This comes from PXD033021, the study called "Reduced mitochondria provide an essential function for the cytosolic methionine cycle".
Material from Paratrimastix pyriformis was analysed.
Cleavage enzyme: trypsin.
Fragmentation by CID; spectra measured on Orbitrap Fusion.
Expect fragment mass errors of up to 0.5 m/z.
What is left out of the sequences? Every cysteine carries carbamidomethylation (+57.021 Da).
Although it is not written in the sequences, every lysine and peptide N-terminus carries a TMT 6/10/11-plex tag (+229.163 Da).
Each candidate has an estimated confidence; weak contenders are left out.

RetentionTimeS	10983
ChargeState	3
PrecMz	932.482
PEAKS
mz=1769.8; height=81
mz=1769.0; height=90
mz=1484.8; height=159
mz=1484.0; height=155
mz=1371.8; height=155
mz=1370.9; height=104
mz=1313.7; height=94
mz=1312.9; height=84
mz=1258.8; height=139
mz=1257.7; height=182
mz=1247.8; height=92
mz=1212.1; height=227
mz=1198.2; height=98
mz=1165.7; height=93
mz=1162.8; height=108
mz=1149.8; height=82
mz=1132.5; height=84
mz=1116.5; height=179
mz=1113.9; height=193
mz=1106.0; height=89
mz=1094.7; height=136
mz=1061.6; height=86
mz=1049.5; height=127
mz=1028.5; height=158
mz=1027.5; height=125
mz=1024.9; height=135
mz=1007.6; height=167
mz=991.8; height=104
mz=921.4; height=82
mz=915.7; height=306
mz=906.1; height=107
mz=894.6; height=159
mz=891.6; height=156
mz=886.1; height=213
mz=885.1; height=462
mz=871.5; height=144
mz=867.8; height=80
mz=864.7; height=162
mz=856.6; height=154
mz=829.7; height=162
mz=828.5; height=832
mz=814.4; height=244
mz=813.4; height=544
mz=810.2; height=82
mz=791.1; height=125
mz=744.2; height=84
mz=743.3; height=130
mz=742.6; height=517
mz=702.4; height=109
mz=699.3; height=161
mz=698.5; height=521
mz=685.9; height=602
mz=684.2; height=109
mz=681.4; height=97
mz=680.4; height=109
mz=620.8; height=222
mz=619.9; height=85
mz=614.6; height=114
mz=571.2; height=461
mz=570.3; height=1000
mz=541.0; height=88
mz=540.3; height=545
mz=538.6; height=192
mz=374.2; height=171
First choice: YFPPCLSYIIDGLVDDQPVAQR
P(correct): 0.99
Lower-ranked matches: nothing close
Modified residues: only the fixed ones | Theoretical neutral mass: 2794.4203 Da | Bonds covered: 13 of 21 | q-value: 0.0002 | Source protein: Dynein-1-alpha heavy chain (PAPYR_6141, A0ABQ8UIC2) | Protein positions: 2438-2459 | Species: Paratrimastix pyriformis | Residues whose order the peaks leave open: Y1-F2, P3-C5, D11-G12, V14-D15, P18-V19, A20-R22
Matched peaks: y5 = 570.3, b12^2 = 828.5, b9^2 = 685.9, b2 = 540.3, y7 = 813.4, y6 = 698.5, b10^2 = 742.6, b13^2 = 885.1, y5 iso1 = 571.2, y7 iso1 = 814.4, b19^2 = 1212.1, b17^2 = 1113.9, b8 = 1257.7, y3 = 374.2, b6 = 1007.6, b5 = 894.6, b8 iso1 = 1258.8, b7 = 1094.7, b16^2 = 1049.5, b11-H2O^2 = 791.1, y9 = 1027.5, y6-H2O = 680.4, b9 = 1370.9, b13 = 1769.0, y12 = 1312.9, b13 iso1 = 1769.8